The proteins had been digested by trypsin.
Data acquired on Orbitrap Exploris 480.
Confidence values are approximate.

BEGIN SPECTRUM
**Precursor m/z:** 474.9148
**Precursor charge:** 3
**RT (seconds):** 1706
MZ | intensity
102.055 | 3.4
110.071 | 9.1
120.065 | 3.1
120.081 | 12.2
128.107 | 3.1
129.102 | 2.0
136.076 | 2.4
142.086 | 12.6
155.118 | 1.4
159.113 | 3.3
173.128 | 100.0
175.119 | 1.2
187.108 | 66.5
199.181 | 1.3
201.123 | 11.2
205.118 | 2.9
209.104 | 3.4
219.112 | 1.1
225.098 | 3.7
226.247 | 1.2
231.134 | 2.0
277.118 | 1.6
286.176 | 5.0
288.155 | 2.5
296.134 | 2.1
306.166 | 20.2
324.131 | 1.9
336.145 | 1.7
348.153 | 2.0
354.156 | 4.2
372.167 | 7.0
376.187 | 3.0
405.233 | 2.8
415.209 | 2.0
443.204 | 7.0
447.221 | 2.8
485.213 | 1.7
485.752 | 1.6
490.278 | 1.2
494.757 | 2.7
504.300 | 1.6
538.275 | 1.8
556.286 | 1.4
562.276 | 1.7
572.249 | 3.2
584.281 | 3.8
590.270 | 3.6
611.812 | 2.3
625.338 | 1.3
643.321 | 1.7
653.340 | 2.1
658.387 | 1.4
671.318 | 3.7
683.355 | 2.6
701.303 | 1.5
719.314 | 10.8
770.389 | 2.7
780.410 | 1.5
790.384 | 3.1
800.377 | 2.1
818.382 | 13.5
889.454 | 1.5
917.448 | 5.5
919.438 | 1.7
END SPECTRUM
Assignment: SLFSHAFEVVK(cm)T (moderate)
Measured neutral mass: 1421.723 Da
Marked peaks: 120.065 -> y1, 306.166 -> y2, 405.233 -> y3, 504.300 -> y4, 780.410 -> y6, 494.757 -> y8(2+), 538.275 -> y9(2+), 611.812 -> y10(2+), 201.123 -> b2, 643.321 -> b6, 790.384 -> b7, 919.438 -> b8, 102.055 -> y1-H2O, 288.155 -> y2-H2O, 485.752 -> y8-H2O(2+), 173.128 -> a2, 209.104 -> int(HA), 219.112 -> int(AF), 225.098 -> int(SH), 277.118 -> int(FE), 286.176 -> int(VK(cm)), 296.134 -> int(SHA), 348.153 -> int(AFE), 354.156 -> int(FSH-H2O), 372.167 -> int(FSH), 376.187 -> int(FEV), 443.204 -> int(FSHA), 447.221 -> int(AFEV), 485.213 -> int(HAFE), 110.071 -> immonium H, 120.081 -> immonium F